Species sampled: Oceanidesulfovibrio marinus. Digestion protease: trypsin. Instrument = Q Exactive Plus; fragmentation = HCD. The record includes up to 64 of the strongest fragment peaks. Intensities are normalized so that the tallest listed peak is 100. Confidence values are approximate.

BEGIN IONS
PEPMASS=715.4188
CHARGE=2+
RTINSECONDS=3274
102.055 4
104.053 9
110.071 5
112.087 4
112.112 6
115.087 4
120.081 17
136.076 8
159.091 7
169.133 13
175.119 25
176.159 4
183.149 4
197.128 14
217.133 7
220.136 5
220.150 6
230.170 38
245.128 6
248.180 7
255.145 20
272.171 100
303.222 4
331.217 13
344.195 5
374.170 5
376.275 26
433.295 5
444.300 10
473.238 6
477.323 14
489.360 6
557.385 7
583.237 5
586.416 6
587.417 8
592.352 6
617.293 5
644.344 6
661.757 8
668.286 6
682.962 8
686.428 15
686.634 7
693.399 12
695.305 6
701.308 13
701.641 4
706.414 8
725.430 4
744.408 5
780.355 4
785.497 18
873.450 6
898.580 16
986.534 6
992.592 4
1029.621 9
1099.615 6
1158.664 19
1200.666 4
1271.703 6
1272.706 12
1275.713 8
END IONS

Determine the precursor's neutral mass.
The expression (m/z − 1.00728) × 2 evaluates to 1428.823 Da.

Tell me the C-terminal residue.
R, arginine.

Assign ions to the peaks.
175.119 y1
272.171 y2
744.408 y6
873.450 y7
986.534 y8
1099.615 y9
331.217 b1
444.300 b2
557.385 b3
686.428 b4
785.497 b5
898.580 b6
1029.621 b7
1158.664 b8
255.145 y2-NH3
303.222 a1
706.414 parent-H2O²⁺
102.055 immonium E
104.053 immonium M
112.087 immonium R-NH3
230.170 cleaved tag

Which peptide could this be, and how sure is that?
#1 (tmt)-TLLEVIMEPR | 0.99

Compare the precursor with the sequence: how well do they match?
The calculated m/z equals 715.4179; accordingly, the error equals +1.2 ppm.